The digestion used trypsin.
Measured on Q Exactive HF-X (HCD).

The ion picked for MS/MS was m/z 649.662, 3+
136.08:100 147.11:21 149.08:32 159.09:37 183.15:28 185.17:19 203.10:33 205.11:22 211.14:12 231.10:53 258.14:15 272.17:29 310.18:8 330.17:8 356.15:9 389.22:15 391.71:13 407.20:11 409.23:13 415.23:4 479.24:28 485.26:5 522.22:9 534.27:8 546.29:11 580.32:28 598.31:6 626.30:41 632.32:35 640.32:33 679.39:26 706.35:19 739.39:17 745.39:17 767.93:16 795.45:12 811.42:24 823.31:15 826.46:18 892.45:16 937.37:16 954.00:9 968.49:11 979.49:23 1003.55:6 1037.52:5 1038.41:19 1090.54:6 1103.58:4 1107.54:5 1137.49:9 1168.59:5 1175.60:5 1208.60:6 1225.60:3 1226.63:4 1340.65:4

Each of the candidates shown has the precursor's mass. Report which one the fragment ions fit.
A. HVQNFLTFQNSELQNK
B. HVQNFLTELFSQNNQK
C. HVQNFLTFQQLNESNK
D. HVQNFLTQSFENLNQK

D. In terms of matched b and y ions, the counts are 7 for A, 7 for B, 6 for C and 11 for D.

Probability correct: 99%
Fragment ions: y1 +K = 147.11 | y3 +NQ = 389.22 | y6 +ENL = 745.39 | y7 +F = 892.45 | y8 +S = 979.49 | y9 +Q = 1107.54 | y10 +T = 1208.60 | b4 = 479.24 | b5 +F = 626.30 | b6 +L = 739.39 | b8 +TQ = 968.49 | y2-NH3 = 258.14 | b9-H2O = 1037.52 | a5 = 598.31